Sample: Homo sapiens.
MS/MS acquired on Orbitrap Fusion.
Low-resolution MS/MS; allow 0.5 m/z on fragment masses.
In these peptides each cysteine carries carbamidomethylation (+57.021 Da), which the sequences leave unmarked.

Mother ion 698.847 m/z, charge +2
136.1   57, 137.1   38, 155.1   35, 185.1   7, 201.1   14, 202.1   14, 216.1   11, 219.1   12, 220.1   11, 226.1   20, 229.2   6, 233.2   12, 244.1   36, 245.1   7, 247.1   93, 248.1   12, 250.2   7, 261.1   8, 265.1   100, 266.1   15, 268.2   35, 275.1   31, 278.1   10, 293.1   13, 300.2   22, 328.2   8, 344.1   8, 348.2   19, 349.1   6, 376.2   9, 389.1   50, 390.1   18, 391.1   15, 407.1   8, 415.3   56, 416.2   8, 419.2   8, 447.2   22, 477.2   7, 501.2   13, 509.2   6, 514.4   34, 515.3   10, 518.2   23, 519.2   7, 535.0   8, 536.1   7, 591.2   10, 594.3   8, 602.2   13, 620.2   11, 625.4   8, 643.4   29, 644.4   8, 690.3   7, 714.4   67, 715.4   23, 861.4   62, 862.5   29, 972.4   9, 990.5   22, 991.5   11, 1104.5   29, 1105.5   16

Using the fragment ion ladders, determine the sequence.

A precursor at m/z 698.847 with charge 2+ means a neutral mass of 1395.679 Da.

y series, C-terminal residue first, counted from water plus a proton (19.018):
y? 155.1: +136.1 = residues not identified by this step
y? 268.2: +113.1 = L/I
y? 415.3: +147.1 = F
y? 514.4: +99.1 = V
y? 643.4: +129.0 = E
y? 714.4: +71.0 = A
y? 861.4: +147.0 = F
y? 990.5: +129.1 = E
y? 1104.5: +114.0 = N
Difference between MH+ and the last y ion: 292.2 = a mass that would fit E + Y

b ions in order from the N-terminus, measured from a proton (1.007):
b2 293.1: +292.1 = a mass that would fit E + Y
b3 407.1: +114.0 = N
b4 536.1: +129.0 = E

Reading, N- to C-terminus: {292.1}NEFAEVFL{136.1} (unresolved stretches are given as masses). L stands for leucine or isoleucine, which have the same mass.

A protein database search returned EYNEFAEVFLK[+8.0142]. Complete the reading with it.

292.1 = EY (calculated 292.106)
136.1 = K[+8.0142] (calculated 136.109)
Its calculated mass is 1395.680 Da, and the precursor gives 1395.679.

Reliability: 99%
Peak assignments:
136.1: immonium Y
155.1: y1
250.2: y2-H2O
265.1: a2
268.2: y2
275.1: b2-H2O
293.1: b2
389.1: b3-H2O
407.1: b3
415.3: y3
416.2: y3 M+1
514.4: y4
515.3: y4 M+1
518.2: b4-H2O
536.1: b4
625.4: y5-H2O or y10-H2O++
643.4: y5
644.4: y5 M+1
714.4: y6
715.4: y6 M+1
861.4: y7
862.5: y7 M+1
990.5: y8
991.5: y8 M+1
1104.5: y9
1105.5: y9 M+1